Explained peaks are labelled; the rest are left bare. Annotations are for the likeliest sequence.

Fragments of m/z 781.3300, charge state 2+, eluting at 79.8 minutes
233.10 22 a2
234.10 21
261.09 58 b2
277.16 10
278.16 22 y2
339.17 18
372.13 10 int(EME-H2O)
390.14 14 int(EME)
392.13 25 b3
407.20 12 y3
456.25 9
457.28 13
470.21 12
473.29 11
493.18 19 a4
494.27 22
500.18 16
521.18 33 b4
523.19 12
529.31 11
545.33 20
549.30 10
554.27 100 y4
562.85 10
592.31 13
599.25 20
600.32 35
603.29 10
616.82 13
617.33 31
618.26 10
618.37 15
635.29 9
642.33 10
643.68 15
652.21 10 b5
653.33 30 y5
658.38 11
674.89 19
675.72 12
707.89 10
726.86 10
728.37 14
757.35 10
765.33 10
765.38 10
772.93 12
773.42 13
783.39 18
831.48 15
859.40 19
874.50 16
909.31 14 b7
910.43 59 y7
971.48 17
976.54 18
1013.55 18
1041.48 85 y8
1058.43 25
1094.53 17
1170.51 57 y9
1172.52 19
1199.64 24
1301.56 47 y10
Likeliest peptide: MEMEMEQVFEMK, probability 99%
Mods: none | Theoretical neutral mass: 1560.6332 Da | Cleavages seen: 8 of 11 | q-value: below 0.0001 | Order not fixed by the main ion series: M1-E2, E6-Q7, M11-K12

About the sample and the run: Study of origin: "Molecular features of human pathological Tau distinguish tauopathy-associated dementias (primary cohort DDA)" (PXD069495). The sample material stems from Homo sapiens. The digestion used trypsin. Instrument | timsTOF Pro.